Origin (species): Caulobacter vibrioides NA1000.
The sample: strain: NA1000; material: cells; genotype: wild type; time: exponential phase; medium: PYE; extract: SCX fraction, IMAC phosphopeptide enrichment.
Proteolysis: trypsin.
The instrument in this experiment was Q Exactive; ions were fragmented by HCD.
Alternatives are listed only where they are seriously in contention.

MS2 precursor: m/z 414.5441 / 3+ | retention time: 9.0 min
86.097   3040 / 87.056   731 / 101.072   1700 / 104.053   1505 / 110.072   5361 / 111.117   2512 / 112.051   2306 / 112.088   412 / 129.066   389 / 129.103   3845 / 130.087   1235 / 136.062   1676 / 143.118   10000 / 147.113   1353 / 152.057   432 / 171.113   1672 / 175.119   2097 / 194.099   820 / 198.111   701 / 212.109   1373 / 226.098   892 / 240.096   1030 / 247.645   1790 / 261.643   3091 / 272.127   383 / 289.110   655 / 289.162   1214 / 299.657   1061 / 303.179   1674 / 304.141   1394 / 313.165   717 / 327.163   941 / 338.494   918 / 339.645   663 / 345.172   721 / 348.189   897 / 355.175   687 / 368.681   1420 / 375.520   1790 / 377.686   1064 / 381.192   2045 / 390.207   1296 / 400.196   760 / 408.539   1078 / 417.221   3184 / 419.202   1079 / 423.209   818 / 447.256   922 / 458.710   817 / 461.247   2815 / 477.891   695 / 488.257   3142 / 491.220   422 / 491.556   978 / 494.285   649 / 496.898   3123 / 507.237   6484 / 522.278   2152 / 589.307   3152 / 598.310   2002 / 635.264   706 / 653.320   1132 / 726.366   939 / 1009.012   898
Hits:
  HREVMTANGAR (confident, 99%)
PTMs: none; Molecular formula: C49H84N20O16S; Mass error: +0.8 ppm; Intensity explained: 33%; Protein: Putative GTPase CC_2483 (CC_2483, P37895)
Marked peaks: 175.119: y1, 303.179: y3, 417.221: y4, 488.257: y5, 589.307: y6, 423.209: b3, 212.109: b3++, 522.278: b4, 261.643: b4++, 653.320: b5, 327.163: b5++, 377.686: b6++, 400.196: y4-NH3, 368.681: b6-H2O++, 494.285: a4, 408.539: prec-H2O+++, 87.056: imm(N), 104.053: imm(M), 110.072: imm(H), 112.088: imm(R-NH3)